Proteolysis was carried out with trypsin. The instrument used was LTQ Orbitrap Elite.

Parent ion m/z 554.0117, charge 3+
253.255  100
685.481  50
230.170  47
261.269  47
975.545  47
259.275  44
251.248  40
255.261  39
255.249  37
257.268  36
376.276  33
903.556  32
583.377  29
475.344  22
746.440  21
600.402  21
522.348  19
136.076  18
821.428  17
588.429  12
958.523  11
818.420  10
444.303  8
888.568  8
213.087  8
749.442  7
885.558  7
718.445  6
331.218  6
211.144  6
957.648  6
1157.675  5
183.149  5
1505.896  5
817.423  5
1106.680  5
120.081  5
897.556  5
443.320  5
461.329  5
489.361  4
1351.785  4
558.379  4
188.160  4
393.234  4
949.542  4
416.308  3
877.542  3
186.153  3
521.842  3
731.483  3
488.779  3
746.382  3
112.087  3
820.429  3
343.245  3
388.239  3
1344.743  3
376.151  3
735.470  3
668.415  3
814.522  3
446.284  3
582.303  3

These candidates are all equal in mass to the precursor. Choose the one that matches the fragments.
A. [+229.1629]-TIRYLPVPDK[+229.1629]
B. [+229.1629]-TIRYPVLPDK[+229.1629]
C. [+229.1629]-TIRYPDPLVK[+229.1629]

Option: C; peptide: [+229.1629]-TIRYPDPLVK[+229.1629].

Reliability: high
Annotation:
- imm(R-NH3), 112.087
- imm(Y), 136.076
- intact tag, 230.170
- b1, 331.218
- y4²⁺, 343.245
- int(YPD), 376.151
- y1, 376.276
- a2, 416.308
- b2, 444.303
- y2, 475.344
- b3-NH3, 583.377
- y3, 588.429
- b3, 600.402
- y4, 685.481
- b4-NH3, 746.440
- y6, 897.556
- b6-NH3, 958.523
- b6, 975.545